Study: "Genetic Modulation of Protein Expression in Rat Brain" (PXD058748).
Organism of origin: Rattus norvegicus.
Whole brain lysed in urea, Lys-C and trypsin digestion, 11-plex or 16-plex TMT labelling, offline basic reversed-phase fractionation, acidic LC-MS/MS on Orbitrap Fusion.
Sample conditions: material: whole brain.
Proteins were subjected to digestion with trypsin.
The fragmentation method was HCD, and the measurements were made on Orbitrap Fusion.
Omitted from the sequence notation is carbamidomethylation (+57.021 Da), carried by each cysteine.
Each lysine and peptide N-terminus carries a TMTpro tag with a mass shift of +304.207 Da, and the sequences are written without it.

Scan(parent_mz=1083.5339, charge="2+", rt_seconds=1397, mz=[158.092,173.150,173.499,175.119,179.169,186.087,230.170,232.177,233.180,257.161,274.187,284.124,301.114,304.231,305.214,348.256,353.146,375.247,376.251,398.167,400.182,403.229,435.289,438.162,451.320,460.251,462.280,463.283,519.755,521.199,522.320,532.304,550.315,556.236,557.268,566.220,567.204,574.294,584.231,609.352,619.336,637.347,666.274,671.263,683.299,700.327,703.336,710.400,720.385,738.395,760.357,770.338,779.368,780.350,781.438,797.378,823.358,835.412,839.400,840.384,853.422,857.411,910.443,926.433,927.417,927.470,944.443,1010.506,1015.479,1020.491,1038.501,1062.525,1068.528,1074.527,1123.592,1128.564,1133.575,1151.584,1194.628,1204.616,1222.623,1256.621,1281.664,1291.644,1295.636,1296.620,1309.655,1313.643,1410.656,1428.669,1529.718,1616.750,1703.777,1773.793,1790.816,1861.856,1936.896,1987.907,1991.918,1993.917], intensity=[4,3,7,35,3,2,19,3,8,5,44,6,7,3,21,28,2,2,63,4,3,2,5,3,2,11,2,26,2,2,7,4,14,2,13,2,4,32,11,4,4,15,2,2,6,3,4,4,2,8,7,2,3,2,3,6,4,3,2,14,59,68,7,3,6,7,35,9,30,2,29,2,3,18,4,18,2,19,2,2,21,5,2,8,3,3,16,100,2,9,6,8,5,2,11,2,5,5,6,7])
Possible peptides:
1. ASSSTDGQLASPGENGEVR (0.99)
PTMs: only the fixed ones
Chemical formula: C81[13C]7H145N25[15N]2O36
Calculated monoisotopic mass: 2165.0521 Da
Precursor mass error: +0.5 ppm
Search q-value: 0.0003
Protein match: Protein kinase C epsilon type (Prkce, P09216)
Position in protein: 378-396
Taxon: Rattus norvegicus
Observed mass: 2165.053 Da
Residues whose order the peaks leave open: none
Fragment annotation: 158.092 [y1-NH3], 175.119 [y1], 186.087 [int. GQ], 257.161 [y2-NH3], 274.187 [y2], 284.124 [int. PGE], 301.114 [int. DGQ], 305.214 [intact tag], 348.256 [a1], 376.251 [b1], 398.167 [int. PGEN], 400.182 [int. NGEV], 403.229 [y3], 435.289 [a2], 460.251 [y4], 463.283 [b2], 522.320 [a3], 532.304 [b3-H2O], 550.315 [b3], 557.268 [y5-NH3], 574.294 [y5], 584.231 [int. PGENGE], 609.352 [a4], 619.336 [b4-H2O], 637.347 [b4], 703.336 [y6], 710.400 [a5], 720.385 [b5-H2O], 738.395 [b5], 760.357 [y7], 835.412 [b6-H2O], 839.400 [y8-H2O], 840.384 [y8-NH3], 853.422 [b6], 857.411 [y8], 910.443 [b7], 926.433 [y9-H2O], 927.417 [y9-NH3], 944.443 [y9], 1010.506 [a8], 1015.479 [y10], 1020.491 [b8-H2O], 1038.501 [b8], 1074.527 [prec-H2O 2+], 1123.592 [a9], 1128.564 [y11], 1133.575 [b9-H2O], 1151.584 [b9], 1194.628 [a10], 1204.616 [b10-H2O], 1222.623 [b10], 1256.621 [y12], 1281.664 [a11], 1291.644 [b11-H2O], 1295.636 [y13-H2O], 1296.620 [y13-NH3], 1309.655 [b11], 1313.643 [y13], 1410.656 [y14-H2O], 1428.669 [y14], 1529.718 [y15], 1616.750 [y16], 1703.777 [y17], 1773.793 [y18-NH3], 1790.816 [y18]